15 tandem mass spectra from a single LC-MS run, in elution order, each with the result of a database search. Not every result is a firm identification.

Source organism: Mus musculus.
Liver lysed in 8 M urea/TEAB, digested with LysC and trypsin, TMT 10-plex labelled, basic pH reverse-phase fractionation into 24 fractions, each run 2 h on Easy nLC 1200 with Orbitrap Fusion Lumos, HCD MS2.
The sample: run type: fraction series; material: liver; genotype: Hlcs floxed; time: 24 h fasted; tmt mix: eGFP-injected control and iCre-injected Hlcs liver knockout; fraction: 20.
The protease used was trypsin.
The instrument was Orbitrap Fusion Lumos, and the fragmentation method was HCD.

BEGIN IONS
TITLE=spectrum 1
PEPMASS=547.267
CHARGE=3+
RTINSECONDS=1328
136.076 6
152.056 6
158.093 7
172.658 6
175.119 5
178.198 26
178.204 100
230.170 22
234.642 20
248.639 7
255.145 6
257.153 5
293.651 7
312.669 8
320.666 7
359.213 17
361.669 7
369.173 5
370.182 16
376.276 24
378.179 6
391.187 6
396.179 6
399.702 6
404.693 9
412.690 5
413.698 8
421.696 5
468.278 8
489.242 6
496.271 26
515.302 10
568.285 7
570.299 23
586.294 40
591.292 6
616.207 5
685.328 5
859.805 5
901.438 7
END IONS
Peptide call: [TMT6plex]-EHQDSLDPNSP[Oxidation]R
Posterior probability: 30%
Other candidates: [TMT6plex]-EHQDSLDP[Oxidation]NSPR (confidence 30%); none of these (confidence 40%)
Identified fragments under the best match:
175.12 y1
489.24 y4
586.29 y5
293.65 y5^2
901.44 y8
359.21 b1
496.27 b2
248.64 b2^2
312.67 b3^2
370.18 b4^2
413.70 b5^2
158.09 y1-NH3
136.08 y2-NH3^2
568.29 y5-H2O
361.67 b4-NH3^2
404.69 b5-H2O^2
468.28 a2
230.17 cleaved tag

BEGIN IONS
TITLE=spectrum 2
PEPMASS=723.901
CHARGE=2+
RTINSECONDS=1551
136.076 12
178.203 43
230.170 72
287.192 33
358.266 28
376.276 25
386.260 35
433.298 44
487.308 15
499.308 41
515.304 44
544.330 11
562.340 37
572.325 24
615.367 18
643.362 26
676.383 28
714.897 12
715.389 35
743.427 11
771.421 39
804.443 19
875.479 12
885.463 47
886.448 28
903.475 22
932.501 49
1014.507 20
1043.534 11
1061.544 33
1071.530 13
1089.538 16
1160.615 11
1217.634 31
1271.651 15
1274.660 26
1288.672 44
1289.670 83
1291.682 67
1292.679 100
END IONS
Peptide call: [TMT6plex]-GVEGAQNQ[Deamidated]GK[TMT6plex]
Posterior probability: 90%
Other candidates: [TMT6plex]-GVEGAQN[Deamidated]QGK[TMT6plex] (confidence 10%)
Intensity explained: 59%
From protein: Ribosome-binding protein 1 (Rrbp1, Q99PL5)
Organism: Mus musculus
Stretches of unproven order: none
Identified fragments under the best match:
376.28 y1
433.30 y2
562.34 y3
676.38 y4
804.44 y5
875.48 y6
932.50 y7
1061.54 y8
1160.62 y9
287.19 b1
386.26 b2
515.30 b3
572.33 b4
643.36 b5
771.42 b6
885.46 b7
1014.51 b8
1071.53 b9
544.33 y3-H2O
1043.53 y8-H2O
358.27 a2
487.31 a3
615.37 a5
743.43 a6
714.90 precursor-H2O^2
715.39 precursor-NH3^2
230.17 cleaved tag

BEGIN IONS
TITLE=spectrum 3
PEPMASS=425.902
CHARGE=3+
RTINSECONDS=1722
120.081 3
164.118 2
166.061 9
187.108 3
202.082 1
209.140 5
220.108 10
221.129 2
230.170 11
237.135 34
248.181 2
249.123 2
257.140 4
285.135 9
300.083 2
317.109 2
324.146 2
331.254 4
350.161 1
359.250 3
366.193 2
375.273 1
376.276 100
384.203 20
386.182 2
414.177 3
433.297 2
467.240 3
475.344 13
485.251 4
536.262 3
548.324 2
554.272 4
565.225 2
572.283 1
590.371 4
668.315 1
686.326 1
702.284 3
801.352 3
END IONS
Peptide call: VHFTSNDVK[TMT6plex]
Posterior probability: 99%
Intensity explained: 82%
From protein: Coxsackievirus and adenovirus receptor homolog (Cxadr, P97792)
Protein positions: 91-99
Organism: Mus musculus
Stretches of unproven order: V1-H2
Identified fragments:
376.28 y1
475.34 y2
590.37 y3
237.14 b2
384.20 b3
485.25 b4
572.28 b5
686.33 b6
801.35 b7
359.25 y1-NH3
366.19 b3-H2O
467.24 b4-H2O
554.27 b5-H2O
668.32 b6-H2O
209.14 a2
202.08 internal-SN
221.13 internal-FT-CO
249.12 internal-FT
257.14 internal-HF-CO
285.14 internal-HF
317.11 internal-SND
386.18 internal-HFT
120.08 imm. F
230.17 cleaved tag

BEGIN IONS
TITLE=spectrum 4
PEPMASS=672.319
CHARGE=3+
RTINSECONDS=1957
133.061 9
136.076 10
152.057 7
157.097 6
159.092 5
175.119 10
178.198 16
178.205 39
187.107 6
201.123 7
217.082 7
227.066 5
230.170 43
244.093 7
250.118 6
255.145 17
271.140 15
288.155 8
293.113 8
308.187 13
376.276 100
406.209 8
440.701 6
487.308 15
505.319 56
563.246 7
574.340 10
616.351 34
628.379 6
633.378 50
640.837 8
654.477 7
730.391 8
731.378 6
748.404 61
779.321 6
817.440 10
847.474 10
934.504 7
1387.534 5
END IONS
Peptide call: VGNYETDTNSSVDQEK[TMT6plex]
Posterior probability: 99%
Intensity explained: 72%
From protein: EH domain-binding protein 1 (Ehbp1, Q69ZW3)
Protein positions: 578-593
Organism: Mus musculus
Stretches of unproven order: V1-G2, Y4-E5, T6-D7, T8-S10
Identified fragments:
376.28 y1
505.32 y2
633.38 y3
748.40 y4
847.47 y5
934.50 y6
157.10 b2
271.14 b3
563.25 b5
779.32 b7
487.31 y2-H2O
616.35 y3-NH3
308.19 y3-H2O^2
730.39 y4-H2O
731.38 y4-NH3
187.11 internal-SV
217.08 internal-TD
244.09 internal-DQ
293.11 internal-YE
136.08 imm. Y
230.17 cleaved tag

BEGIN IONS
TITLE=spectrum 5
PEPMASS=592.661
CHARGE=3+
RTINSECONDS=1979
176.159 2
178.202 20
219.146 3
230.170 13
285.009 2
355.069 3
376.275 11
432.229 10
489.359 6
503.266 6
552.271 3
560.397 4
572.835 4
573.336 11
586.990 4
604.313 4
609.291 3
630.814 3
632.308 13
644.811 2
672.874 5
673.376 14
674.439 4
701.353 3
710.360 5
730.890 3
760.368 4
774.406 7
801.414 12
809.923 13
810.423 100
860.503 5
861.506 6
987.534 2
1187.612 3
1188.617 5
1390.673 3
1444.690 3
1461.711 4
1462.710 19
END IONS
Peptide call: [TMT6plex]-SDAEQRGENALK[TMT6plex]
Posterior probability: 99%
Intensity explained: 27%
From protein: Keratin, type II cytoskeletal 1 (KRT1, P04264)
Protein positions: 427-438
Organism: Homo sapiens
Stretches of unproven order: S1-D2, G7-E8
Identified fragments:
376.28 y1
489.36 y2
560.40 y3
674.44 y4
860.50 y6
572.84 y8^2
672.87 y10^2
432.23 b2
503.27 b3
632.31 b4
760.37 b5
604.31 a4
230.17 cleaved tag
861.51 y6 13C

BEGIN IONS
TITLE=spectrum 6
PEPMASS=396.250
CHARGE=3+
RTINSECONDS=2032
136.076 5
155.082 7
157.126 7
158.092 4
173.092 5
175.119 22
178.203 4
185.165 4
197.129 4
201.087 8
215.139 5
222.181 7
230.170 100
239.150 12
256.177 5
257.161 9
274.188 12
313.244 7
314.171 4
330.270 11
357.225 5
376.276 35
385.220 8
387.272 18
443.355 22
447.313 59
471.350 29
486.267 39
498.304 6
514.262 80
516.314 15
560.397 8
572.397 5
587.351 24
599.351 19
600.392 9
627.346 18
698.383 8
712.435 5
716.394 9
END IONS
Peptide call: K[TMT6plex]LEAEIVR
Posterior probability: 95%
Intensity explained: 47%
From protein: Sphingosine-1-phosphate lyase 1 (Sgpl1, Q8R0X7)
Protein positions: 183-190
Organism: Mus musculus
Stretches of unproven order: K1-L2
Identified fragments:
175.12 y1
274.19 y2
387.27 y3
516.31 y4
587.35 y5
716.39 y6
471.35 b2
600.39 b3
158.09 y1-NH3
256.18 y2-H2O
257.16 y2-NH3
498.30 y4-H2O
698.38 y6-H2O
330.27 a1
443.36 a2
572.40 a3
314.17 internal-LEA
230.17 cleaved tag

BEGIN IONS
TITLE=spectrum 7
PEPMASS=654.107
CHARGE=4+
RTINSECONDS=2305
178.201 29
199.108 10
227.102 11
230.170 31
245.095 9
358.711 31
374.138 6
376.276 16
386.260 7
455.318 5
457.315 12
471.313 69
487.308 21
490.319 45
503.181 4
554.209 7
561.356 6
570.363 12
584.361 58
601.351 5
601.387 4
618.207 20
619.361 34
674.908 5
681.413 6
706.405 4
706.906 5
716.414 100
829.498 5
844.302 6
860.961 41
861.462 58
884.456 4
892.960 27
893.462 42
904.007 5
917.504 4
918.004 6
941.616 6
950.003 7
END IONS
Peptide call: K[TMT6plex]EPK[TMT6plex]PEPM[Oxidation]EEDLPENK[TMT6plex]
Posterior probability: 60%
Other candidates: [TMT6plex]-KEPK[TMT6plex]PEPM[Oxidation]EEDLPENK[TMT6plex] (confidence 30%)
From protein: Stress-induced-phosphoprotein 1 (Stip1, Q60864)
Protein positions: 207-222
Organism: Mus musculus
Identified fragments under the best match:
376.28 y1
490.32 y2
619.36 y3
716.41 y4
358.71 y4^2
829.50 y5
487.31 b2
584.36 b3
941.62 b4
471.31 b4^2
706.41 b8^2
892.96 b11^2
601.35 y3-H2O
884.46 b11-NH3^2
199.11 internal-EP-CO
227.10 internal-EP
245.10 internal-PM[Oxidation]
374.14 internal-EPM[Oxidation]
455.32 internal-PK[TMT6plex]
503.18 internal-EPM[Oxidation]E
618.21 internal-PM[Oxidation]EED
681.41 internal-EPK[TMT6plex]P
230.17 cleaved tag
706.91 b8^2 13C
893.46 b11^2 13C

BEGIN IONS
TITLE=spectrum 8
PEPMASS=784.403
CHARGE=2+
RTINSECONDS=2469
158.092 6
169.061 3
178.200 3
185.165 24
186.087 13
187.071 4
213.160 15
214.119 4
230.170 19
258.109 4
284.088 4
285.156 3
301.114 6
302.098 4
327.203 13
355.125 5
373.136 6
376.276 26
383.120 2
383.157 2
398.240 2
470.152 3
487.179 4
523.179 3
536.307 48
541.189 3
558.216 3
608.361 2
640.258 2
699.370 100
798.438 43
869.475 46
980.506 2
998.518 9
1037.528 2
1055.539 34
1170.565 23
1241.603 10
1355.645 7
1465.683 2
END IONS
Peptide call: LVNADGEAVYC[Carbamidomethyl]K[TMT6plex]
Posterior probability: 99%
Intensity explained: 93%
From protein: Catalase (Cat, P24270)
Protein positions: 222-233
Organism: Mus musculus
Stretches of unproven order: L1-V2
Identified fragments:
376.28 y1
536.31 y2
699.37 y3
798.44 y4
869.48 y5
998.52 y6
1055.54 y7
1170.57 y8
1241.60 y9
1355.65 y10
213.16 b2
327.20 b3
398.24 b4
980.51 y6-H2O
1037.53 y7-H2O
185.17 a2
158.09 internal-NA-CO
186.09 internal-NA
187.07 internal-AD
214.12 internal-VN
258.11 internal-GEA
284.09 internal-DGE-H2O
285.16 internal-VNA
301.11 internal-NAD
302.10 internal-DGE
373.14 internal-ADGE
230.17 cleaved tag

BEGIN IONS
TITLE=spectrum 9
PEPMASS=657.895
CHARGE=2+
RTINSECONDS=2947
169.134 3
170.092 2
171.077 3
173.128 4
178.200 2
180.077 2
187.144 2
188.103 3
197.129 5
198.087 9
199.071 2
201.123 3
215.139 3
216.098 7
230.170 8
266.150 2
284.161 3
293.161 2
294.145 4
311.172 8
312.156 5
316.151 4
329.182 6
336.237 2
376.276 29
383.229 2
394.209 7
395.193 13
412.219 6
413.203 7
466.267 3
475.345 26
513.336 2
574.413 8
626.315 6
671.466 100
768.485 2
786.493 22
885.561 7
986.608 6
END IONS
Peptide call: QSLTVDPVVK[TMT6plex]
Posterior probability: 99%
Intensity explained: 86%
From protein: Heat shock 70 kDa protein 4 (Hspa4, Q61316)
Protein positions: 756-765
Organism: Mus musculus
Stretches of unproven order: Q1-S2
Identified fragments:
376.28 y1
475.35 y2
574.41 y3
671.47 y4
786.49 y5
885.56 y6
986.61 y7
216.10 b2
329.18 b3
768.49 y5-H2O
198.09 b2-H2O
199.07 b2-NH3
311.17 b3-H2O
312.16 b3-NH3
412.22 b4-H2O
413.20 b4-NH3
626.32 b6-H2O
188.10 a2
169.13 internal-PV-CO
173.13 internal-SL-CO
187.14 internal-LT-CO
197.13 internal-PV
201.12 internal-SL
215.14 internal-LT
316.15 internal-TVD
230.17 cleaved tag

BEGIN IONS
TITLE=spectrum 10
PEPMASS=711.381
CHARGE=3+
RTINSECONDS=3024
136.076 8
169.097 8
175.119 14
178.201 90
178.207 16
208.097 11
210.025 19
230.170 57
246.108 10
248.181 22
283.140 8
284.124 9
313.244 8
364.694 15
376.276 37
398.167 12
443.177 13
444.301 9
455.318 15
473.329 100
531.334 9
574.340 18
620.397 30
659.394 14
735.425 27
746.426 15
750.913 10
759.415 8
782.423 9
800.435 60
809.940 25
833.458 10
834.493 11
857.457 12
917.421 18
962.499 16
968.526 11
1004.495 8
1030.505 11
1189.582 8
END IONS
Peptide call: K[TMT6plex]PTEDPANDTVDFPK[TMT6plex]
Posterior probability: 98%
Intensity explained: 49%
Stretches of unproven order: K1-P2, T3-D5, P6-A7, N8-T10
Identified fragments:
376.28 y1
473.33 y2
620.40 y3
735.43 y4
834.49 y5
455.32 b2
800.44 b5
968.53 b7
782.42 b5-H2O
283.14 internal-PAN
284.12 internal-DPA
398.17 internal-DPAN
443.18 internal-PTED
230.17 cleaved tag

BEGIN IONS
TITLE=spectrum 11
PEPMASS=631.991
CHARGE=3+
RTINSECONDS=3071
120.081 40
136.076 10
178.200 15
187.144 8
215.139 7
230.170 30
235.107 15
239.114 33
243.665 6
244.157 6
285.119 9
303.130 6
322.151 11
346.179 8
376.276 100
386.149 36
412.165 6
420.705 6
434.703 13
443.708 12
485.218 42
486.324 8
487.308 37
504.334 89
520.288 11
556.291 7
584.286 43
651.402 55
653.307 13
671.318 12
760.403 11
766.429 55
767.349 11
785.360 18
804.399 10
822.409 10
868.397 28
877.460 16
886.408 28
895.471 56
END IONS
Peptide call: THM[Oxidation]VVSNTLEDFQK[TMT6plex]
Posterior probability: 99%
Intensity explained: 92%
From protein: Bifunctional glutamate/proline--tRNA ligase (Eprs1, Q8CGC7)
Protein positions: 1422-1435
Organism: Mus musculus
Stretches of unproven order: T1-H2
Identified fragments:
376.28 y1
504.33 y2
651.40 y3
766.43 y4
895.47 y5
239.11 b2
386.15 b3
485.22 b4
584.29 b5
671.32 b6
785.36 b7
886.41 b8
443.71 b8^2
486.32 y2-H2O
487.31 y2-NH3
244.16 y2-NH3^2
877.46 y5-H2O
322.15 b3-CH4SO
520.29 b5-CH4SO
653.31 b6-H2O
767.35 b7-H2O
822.41 b8-CH4SO
868.40 b8-H2O
434.70 b8-H2O^2
556.29 a5
187.14 internal-TL-CO
215.14 internal-TL
285.12 internal-SNT-H2O
303.13 internal-SNT
346.18 internal-M[Oxidation]VV
120.08 imm. F
230.17 cleaved tag

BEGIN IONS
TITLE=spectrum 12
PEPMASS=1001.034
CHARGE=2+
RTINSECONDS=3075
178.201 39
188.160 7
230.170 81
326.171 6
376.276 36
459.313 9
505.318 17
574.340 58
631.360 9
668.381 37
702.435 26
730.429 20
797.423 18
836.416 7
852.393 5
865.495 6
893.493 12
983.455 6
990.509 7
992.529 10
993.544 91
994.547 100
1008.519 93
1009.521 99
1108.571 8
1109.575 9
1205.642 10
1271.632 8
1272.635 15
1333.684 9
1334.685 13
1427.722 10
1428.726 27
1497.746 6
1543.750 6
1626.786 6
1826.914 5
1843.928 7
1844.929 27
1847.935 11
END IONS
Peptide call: K[TMT6plex]TDGVYDPVEYEK[TMT6plex]
Posterior probability: 50%
Other candidates: [TMT6plex]-KTDGVYDPVEYEK[TMT6plex] (confidence 50%)
From protein: Alpha-aminoadipic semialdehyde synthase, mitochondrial (Aass, Q99K67)
Protein positions: 274-286
Organism: Mus musculus
Identified fragments under the best match:
376.28 y1
505.32 y2
668.38 y3
797.42 y4
993.54 y6
1108.57 y7
1271.63 y8
1427.72 y10
459.31 b2
574.34 b3
631.36 b4
730.43 b5
893.49 b6
1008.52 b7
1333.68 b10
1626.79 y12-NH3
990.51 b7-H2O
702.44 a5
865.50 a6
326.17 internal-PVE
230.17 cleaved tag
994.55 y6 13C
1009.52 b7 13C
1109.58 y7 13C
1334.69 b10 13C

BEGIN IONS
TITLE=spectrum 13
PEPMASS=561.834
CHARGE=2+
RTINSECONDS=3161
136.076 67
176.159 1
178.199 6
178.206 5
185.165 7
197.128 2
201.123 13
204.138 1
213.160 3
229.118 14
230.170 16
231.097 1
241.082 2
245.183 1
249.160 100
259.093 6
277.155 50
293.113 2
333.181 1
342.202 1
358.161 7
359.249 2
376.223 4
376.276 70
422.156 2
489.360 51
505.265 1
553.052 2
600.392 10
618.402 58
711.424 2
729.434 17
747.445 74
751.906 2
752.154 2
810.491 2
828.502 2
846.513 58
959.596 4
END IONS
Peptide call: YLVEEIK[TMT6plex]
Posterior probability: 99%
Intensity explained: 96%
From protein: Cysteine sulfinic acid decarboxylase (Csad, Q9DBE0)
Protein positions: 390-396
Organism: Mus musculus
Stretches of unproven order: none
Identified fragments:
376.28 y1
489.36 y2
618.40 y3
747.45 y4
846.51 y5
959.60 y6
277.16 b2
376.22 b3
505.27 b4
359.25 y1-NH3
600.39 y3-H2O
729.43 y4-H2O
828.50 y5-H2O
249.16 a2
185.17 internal-LV-CO
201.12 internal-VE-CO
213.16 internal-LV
229.12 internal-VE
231.10 internal-EE-CO
241.08 internal-EE-H2O
259.09 internal-EE
342.20 internal-LVE
358.16 internal-VEE
136.08 imm. Y
230.17 cleaved tag

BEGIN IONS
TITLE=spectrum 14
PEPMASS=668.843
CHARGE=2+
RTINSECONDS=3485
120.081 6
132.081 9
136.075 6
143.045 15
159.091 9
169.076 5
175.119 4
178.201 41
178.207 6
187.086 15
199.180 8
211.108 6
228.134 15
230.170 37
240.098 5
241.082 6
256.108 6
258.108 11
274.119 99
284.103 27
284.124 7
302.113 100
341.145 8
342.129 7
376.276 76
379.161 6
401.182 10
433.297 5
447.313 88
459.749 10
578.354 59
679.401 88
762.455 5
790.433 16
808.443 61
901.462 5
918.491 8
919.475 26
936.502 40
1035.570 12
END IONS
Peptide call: DWVQETMAK[TMT6plex]
Posterior probability: 99%
Intensity explained: 82%
From protein: Haptoglobin (Hp, Q61646)
Protein positions: 338-346
Organism: Mus musculus
Stretches of unproven order: D1-W2
Identified fragments:
376.28 y1
447.31 y2
578.35 y3
679.40 y4
808.44 y5
936.50 y6
1035.57 y7
302.11 b2
401.18 b3
790.43 y5-H2O
918.49 y6-H2O
919.48 y6-NH3
459.75 y6-H2O^2
284.10 b2-H2O
274.12 a2
228.13 internal-VQ
240.10 internal-QE-H2O
258.11 internal-QE
159.09 imm. W
230.17 cleaved tag

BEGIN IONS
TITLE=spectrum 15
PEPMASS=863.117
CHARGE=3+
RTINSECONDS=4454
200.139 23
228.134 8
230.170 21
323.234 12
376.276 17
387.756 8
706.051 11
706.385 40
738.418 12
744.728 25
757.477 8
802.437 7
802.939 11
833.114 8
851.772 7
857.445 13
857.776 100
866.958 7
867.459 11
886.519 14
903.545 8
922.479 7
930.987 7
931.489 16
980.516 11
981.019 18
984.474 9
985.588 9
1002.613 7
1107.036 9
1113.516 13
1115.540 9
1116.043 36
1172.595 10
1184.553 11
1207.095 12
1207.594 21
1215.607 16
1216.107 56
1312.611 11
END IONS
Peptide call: NIEDRVQEEAQC[Carbamidomethyl]LVEELRK[TMT6plex]
Posterior probability: 99%
Intensity explained: 41%
Stretches of unproven order: N1-I2, E3-R5, C12-L13, L17-R18
Identified fragments:
376.28 y1
323.23 y3^2
387.76 y4^2
903.55 y5
1002.61 y6
802.44 y11^2
866.96 y12^2
930.99 y13^2
980.52 y14^2
228.13 b2
984.47 b8
1113.52 b9
1184.55 b10
1312.61 b11
757.48 y4-NH3
886.52 y5-NH3
985.59 y6-NH3
922.48 y13-NH3^2
200.14 a2
857.45 precursor-NH3^3
230.17 cleaved tag
802.94 y11^2 13C
867.46 y12^2 13C
981.02 y14^2 13C